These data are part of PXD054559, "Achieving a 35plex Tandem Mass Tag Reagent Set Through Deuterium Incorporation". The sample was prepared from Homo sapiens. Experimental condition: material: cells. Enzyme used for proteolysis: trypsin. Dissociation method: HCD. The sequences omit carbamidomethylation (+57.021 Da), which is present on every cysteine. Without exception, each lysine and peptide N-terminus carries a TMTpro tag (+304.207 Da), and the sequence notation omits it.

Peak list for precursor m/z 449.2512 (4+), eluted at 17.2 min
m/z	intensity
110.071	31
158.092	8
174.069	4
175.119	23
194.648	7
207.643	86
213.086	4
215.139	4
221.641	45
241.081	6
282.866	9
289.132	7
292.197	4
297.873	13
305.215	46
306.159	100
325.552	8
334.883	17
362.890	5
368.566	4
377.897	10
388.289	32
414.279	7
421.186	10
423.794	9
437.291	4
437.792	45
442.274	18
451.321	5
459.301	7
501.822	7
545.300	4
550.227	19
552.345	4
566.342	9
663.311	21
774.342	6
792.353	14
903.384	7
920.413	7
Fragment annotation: {"y2+": 306.16, "cleaved tag": 305.22, "b2++": 437.79, "b1++": 221.64, "imm H": 110.07, "y1+": 175.12, "y5+": 663.31, "y4+": 550.23, "b1+": 442.27, "b3+++": 334.88, "y6+": 792.35, "y3+": 421.19, "b4+++": 377.90, "b4++": 566.34, "y1-NH3+": 158.09, "y7+": 920.41, "y2-NH3+": 289.13, "a1+": 414.28, "y7-NH3+": 903.38, "b3++": 501.82, "y6-H2O+": 774.34, "b2+++": 292.20}
Call: HKQELEDMR - 99%
PTMs: only the fixed ones | Elemental formula: C64[13C]14H130N18[15N]4O23S | Calculated monoisotopic mass: 1792.9751 Da | Error: +0.3 ppm | Intensity explained: 68% | Bonds covered: 8 of 8 | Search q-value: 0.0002 | Protein match: Coiled-coil domain-containing protein 91 (CCDC91, Q7Z6B0) | Precursor neutral mass: 1792.976 Da